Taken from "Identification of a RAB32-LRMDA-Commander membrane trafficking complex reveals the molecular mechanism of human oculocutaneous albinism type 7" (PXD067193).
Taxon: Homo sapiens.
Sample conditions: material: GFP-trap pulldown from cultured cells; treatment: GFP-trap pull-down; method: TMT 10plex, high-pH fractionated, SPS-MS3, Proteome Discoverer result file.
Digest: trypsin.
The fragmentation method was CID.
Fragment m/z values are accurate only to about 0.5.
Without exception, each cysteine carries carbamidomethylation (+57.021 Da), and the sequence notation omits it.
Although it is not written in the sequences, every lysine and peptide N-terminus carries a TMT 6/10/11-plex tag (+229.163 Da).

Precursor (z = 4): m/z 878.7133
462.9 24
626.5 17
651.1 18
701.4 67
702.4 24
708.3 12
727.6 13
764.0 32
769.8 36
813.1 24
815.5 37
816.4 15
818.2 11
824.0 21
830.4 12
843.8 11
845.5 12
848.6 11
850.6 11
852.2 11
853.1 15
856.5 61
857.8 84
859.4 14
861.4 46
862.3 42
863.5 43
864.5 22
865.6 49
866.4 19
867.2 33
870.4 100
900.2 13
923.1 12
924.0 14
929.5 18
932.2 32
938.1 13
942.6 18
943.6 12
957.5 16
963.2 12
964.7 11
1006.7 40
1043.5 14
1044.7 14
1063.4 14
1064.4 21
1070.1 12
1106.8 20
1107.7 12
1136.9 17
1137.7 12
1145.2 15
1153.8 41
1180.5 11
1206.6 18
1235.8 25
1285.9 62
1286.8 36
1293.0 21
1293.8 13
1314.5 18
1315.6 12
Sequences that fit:
  TPVVTGTGPNFSLGELQGHLAYDLNPASTGLR, 0.90
Modified residues: only the fixed ones; Calculated mass: 3510.8310 Da; Error: -2.0 ppm; Explained intensity: 37%; Bonds covered: 14 of 31; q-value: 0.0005; Protein match: Nuclear factor 1 C-type (NFIC, P08651); Location: 237-268; Observed mass: 3510.824 Da; Order taken from the database: T1-V4, G6-T7, P9-N10, G14-Q17, G18-A21, P26-R32
Assigned peaks: b4 (626.5), y7 (701.4), y7 iso1 (702.4), b5 (727.6), y8 (815.5), y8 iso1 (816.4), y24³⁺ (857.8), y27³⁺ (929.5), b8 (942.6), b8 iso1 (943.6), y28³⁺ (963.2), b17²⁺ (964.7), y19²⁺ (1006.7), y10 (1043.5), y20²⁺ (1063.4), y21²⁺ (1106.8), b21²⁺ or b10 (1153.8), y22²⁺ (1180.5), y11 (1206.6), y24²⁺ (1285.9), b23²⁺ (1293.0), y25²⁺ (1314.5)